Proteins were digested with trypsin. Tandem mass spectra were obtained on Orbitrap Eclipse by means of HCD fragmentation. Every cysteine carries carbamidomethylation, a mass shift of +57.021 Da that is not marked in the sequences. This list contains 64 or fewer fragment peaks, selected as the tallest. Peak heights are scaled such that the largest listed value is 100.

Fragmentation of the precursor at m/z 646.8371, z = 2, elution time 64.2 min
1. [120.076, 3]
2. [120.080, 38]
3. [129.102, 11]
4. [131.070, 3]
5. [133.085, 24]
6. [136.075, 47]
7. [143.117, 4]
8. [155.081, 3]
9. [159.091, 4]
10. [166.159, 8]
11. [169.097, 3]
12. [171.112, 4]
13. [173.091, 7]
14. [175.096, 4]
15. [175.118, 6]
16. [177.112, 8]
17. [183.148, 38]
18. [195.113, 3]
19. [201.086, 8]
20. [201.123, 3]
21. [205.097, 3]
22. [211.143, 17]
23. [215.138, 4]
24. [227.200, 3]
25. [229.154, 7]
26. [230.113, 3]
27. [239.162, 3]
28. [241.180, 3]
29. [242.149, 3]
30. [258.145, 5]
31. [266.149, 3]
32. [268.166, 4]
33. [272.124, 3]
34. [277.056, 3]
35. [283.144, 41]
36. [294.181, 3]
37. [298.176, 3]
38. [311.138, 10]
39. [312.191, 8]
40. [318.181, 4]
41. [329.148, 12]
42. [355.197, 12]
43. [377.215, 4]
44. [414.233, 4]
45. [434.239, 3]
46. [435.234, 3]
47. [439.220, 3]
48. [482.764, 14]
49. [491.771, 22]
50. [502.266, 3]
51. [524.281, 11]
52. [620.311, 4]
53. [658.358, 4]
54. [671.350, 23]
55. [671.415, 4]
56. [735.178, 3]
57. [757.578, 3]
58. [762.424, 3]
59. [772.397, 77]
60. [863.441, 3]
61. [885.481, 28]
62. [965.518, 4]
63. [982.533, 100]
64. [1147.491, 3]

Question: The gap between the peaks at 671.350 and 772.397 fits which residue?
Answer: Gap of 101.047 observed, consistent with residue mass 101.048 for threonine (T).

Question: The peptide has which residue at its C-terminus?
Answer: R = arginine.

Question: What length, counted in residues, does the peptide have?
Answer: The peptide has 10 residues.

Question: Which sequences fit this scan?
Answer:
1) FYPLTFFTTR	very high

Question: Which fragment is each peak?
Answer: immonium F (120.080); immonium Y (136.075); y1 (175.118); PL-CO internal (183.148); PL internal (211.143); LT internal (215.138); a2 (283.144); PLT-H2O internal (294.181); b2 (311.138); PLT internal (312.191); y3 (377.215); y7-H2O^2 (434.239); y8-H2O^2 (482.764); y8^2 (491.771); y4 (524.281); y5 (671.350); y6 (772.397); y7 (885.481); y8 (982.533)

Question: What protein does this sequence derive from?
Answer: Helicase with zinc finger, isoform B (Helz, Q9VUH9), residues 1060 to 1069.